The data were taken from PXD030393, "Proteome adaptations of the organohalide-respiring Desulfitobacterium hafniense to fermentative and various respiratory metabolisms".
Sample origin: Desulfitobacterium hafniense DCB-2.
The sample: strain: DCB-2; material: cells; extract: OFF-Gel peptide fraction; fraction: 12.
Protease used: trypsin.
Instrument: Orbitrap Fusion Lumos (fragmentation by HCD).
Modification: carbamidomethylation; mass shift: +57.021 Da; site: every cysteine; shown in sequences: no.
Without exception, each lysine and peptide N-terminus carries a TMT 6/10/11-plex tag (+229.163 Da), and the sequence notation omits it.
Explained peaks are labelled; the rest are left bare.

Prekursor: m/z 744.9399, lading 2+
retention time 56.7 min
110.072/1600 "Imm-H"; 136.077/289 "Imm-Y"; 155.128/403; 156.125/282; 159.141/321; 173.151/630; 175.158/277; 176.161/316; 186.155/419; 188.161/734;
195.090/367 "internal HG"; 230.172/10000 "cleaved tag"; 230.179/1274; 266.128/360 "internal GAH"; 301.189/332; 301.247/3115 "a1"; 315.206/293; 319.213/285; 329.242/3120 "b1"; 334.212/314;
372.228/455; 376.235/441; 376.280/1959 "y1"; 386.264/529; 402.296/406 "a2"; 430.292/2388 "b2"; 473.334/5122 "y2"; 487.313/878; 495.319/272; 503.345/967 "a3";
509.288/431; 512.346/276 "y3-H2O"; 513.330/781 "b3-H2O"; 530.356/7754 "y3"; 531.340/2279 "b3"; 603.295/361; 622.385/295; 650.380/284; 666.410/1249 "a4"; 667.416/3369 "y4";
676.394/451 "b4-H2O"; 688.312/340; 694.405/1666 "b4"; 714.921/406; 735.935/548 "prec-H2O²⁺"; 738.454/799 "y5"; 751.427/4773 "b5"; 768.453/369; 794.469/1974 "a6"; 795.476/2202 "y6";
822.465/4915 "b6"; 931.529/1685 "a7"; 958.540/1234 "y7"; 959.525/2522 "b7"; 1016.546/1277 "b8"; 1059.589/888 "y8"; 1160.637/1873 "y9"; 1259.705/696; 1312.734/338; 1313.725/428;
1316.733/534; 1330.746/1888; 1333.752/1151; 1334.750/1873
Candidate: VTTYGAHGPK
Confidence: firm, 99%
PTMs: only the fixed ones | Molecular formula: C62[13C]8H111N15[15N]2O18 | Matched intensity: 80% | Bond coverage: 9 of 9 | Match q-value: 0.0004 | Protein: 4Fe-4S ferredoxin-type domain-containing protein (Dhaf_2910, B8FYL0) | Position in protein: 281-290 | Precursor neutral mass: 1487.865 Da